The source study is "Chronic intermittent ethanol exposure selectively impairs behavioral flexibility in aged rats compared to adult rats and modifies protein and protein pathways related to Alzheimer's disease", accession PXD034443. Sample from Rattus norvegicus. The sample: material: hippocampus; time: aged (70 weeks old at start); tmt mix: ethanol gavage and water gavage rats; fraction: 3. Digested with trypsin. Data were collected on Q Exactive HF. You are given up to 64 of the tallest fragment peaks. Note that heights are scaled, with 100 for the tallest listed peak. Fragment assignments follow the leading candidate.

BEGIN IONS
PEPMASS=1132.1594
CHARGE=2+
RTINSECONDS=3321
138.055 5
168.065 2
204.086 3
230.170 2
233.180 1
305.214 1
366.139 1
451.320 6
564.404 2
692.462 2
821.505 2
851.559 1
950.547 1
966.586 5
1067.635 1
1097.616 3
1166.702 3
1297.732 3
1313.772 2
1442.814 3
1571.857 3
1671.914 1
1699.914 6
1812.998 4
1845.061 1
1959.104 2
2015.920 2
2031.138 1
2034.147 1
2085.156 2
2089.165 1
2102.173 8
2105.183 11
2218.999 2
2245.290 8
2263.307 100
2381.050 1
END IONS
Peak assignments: 451.320 = y1 +K(+304.21), 564.404 = y2 +I, 692.462 = y3 +Q, 821.505 = y4 +E, 950.547 = y5 +E, 1097.616 = y6 +F, 1297.732 = y8 +TV, 1845.061 = y10 +K(+304.21)D, 851.559 = b2 +(+304.21)-NK(+304.21), 966.586 = b3 +D, 1067.635 = b4 +T, 1166.702 = b5 +V, 1313.772 = b6 +F, 1442.814 = b7 +E, 1571.857 = b8 +E, 1699.914 = b9 +Q, 1812.998 = b10 +I, 1671.914 = a9, 2263.307 = precursor, 305.214 = intact tag
Call: (+304.21)-NK(+304.21)DTVFEEQIK(+304.21)
P(correct): 0.99
Formula: C83[13C]21H170N18[15N]6O30
Mass error: +0.1 ppm
Bond coverage: 10 of 10
Source protein: Unconventional myosin-Va (Myo5a, Q9QYF3)
Location: 568-578
Organism: Rattus norvegicus
Neutral mass: 2262.304 Da
Order not fixed by the main ion series: none